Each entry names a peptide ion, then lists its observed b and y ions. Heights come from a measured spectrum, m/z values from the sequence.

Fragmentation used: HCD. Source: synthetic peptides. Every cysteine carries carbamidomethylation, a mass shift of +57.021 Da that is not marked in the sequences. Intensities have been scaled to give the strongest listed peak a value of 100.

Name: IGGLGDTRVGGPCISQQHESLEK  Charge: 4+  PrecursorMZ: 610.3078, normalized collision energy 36
147.113   76 y_1, 171.113   100 b_2, 228.134   98 b_3, 276.155   36 y_2
341.218   7 b_4, 371.690   22 y_6^2, 389.239   11 y_3, 476.271   53 y_4
504.909   7 y_13^3, 543.265   36 y_9^2, 599.807   13 y_10^2, 605.314   47 y_5
642.655   29 y_17^3, 700.004   20 y_19^3, 728.348   29 y_12^2, 737.699   9 y_20^3
742.373   96 y_6, 756.706   18 y_21^3, 756.859   7 y_13^2, 775.713   36 y_22^3
785.370   16 y_14^2, 870.432   82 y_7, 912.955   9 y_16^2, 963.479   42 y_17^2
998.490   22 y_8, 1020.992   11 y_18^2, 1025.492   9 b_20^2, 1049.503   36 y_19^2
1085.522   98 y_9, 1198.606   18 y_10, 1240.610   11 b_13, 1358.637   7 y_11
1455.690   7 y_12

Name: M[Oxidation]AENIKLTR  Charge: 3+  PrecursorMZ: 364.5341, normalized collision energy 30
175.119   19 y_1, 195.129   2 y_3^2, 219.080   2 b_2, 259.176   6 y_4^2
276.167   35 y_2, 315.719   3 y_5^2, 372.740   9 y_6^2, 389.251   100 y_3
437.261   9 y_7^2, 472.780   11 y_8^2, 517.346   37 y_4, 630.430   5 y_5
744.473   5 y_6

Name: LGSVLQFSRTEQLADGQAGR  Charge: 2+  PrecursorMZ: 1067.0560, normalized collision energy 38
171.113   3 b_2, 175.119   10 y_1, 232.140   2 y_2, 258.145   10 b_3
303.178   5 y_3, 357.213   8 b_4, 470.297   2 b_5, 488.258   100 y_5
603.284   3 y_6, 674.322   7 y_7, 694.847   3 y_13^2, 787.406   2 y_8
915.464   8 y_9, 988.557   3 b_9, 1044.507   6 y_10, 1145.555   9 y_11
1218.648   7 b_11, 1645.854   20 b_15

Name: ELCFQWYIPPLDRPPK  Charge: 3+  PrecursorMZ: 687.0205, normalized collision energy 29
147.113   2 y_1, 243.134   2 b_2, 249.163   2 y_4^2, 341.218   1 y_3
403.165   3 b_3, 411.745   11 y_7^2, 460.272   100 y_8^2, 497.319   4 y_4
516.814   5 y_9^2, 598.345   2 y_10^2, 612.346   2 y_5, 678.292   2 b_5
691.385   7 y_11^2, 725.430   3 y_6, 755.414   4 y_12^2, 822.483   20 y_7
828.948   7 y_13^2, 864.371   8 b_6, 908.964   8 y_14^2, 919.536   72 y_8
1027.434   6 b_7, 1032.620   5 y_9, 1140.518   2 b_8, 1195.683   3 y_10

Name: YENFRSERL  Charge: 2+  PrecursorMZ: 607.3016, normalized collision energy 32
132.102   7 y_1, 288.203   45 y_2, 293.113   60 b_2, 407.156   24 b_3
461.249   100 y_7^2, 504.278   44 y_4, 525.770   13 y_8^2, 541.754   61 b_8^2
710.326   19 b_5, 926.400   47 b_7

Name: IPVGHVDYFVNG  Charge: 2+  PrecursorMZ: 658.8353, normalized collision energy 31
190.082   83 y_2, 211.144   8 b_2, 289.151   14 y_3, 359.698   6 b_7^2
436.219   1 y_4, 441.229   18 b_8^2, 504.293   9 b_5, 514.764   10 b_9^2
564.298   2 b_10^2, 603.361   13 b_6, 621.319   3 b_11^2, 718.388   19 b_7
881.452   53 b_8, 1028.520   100 b_9, 1127.588   41 b_10, 1203.579   1 y_11